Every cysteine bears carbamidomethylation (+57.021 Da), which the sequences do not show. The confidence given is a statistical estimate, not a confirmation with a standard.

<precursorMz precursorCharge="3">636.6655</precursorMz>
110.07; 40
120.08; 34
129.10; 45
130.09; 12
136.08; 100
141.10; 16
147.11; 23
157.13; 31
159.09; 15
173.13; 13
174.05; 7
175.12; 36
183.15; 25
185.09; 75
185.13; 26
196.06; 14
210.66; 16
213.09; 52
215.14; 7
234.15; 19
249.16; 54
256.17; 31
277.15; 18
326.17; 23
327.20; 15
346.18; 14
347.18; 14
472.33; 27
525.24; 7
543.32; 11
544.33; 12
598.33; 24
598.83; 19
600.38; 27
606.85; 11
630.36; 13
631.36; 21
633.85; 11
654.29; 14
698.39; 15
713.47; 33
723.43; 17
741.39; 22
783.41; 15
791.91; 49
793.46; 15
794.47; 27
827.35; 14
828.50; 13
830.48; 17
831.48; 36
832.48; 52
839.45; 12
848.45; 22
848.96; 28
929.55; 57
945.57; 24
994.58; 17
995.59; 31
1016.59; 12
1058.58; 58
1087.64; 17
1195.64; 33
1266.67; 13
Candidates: {"DPLTSQAHETDIQALIR": "firm, 99%"}
PTMs: none
Elemental formula: C81H134N24O29
Theoretical neutral mass: 1906.9749 Da
Precursor error: -0.1 ppm
Explained intensity: 40%
Backbone bonds with an ion: 12 of 16
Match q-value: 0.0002
Source protein: Methylglyoxal synthase (mgsA, Q18B16)
Taxon: Clostridioides difficile
Precursor neutral mass: 1906.975 Da
Assigned peaks: imm H 110.07, y1 175.12, a2 185.09, b2 213.09, b3 326.17, y4 472.33, y5 600.38, y11++ 633.85, y6 713.47, y13++ 741.39, y14-NH3++ 783.41, y14++ 791.91, y7 828.50, y15-H2O++ 839.45, y15++ 848.45, y15++ isotope 848.96, y8 929.55, y9 1058.58, y10 1195.64, y11 1266.67
Looks chimeric with: AIAAISLSGPTIR, 2+, precursor 635.38. Ions: b2 185.13, b3 256.17, b4 327.20, y5 543.32, y6 630.36, y8 830.48

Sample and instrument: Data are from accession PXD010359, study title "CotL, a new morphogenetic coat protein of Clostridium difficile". This one is from Clostridioides difficile 630. The digesting enzyme was trypsin. Run on Q Exactive HF, fragmented with HCD.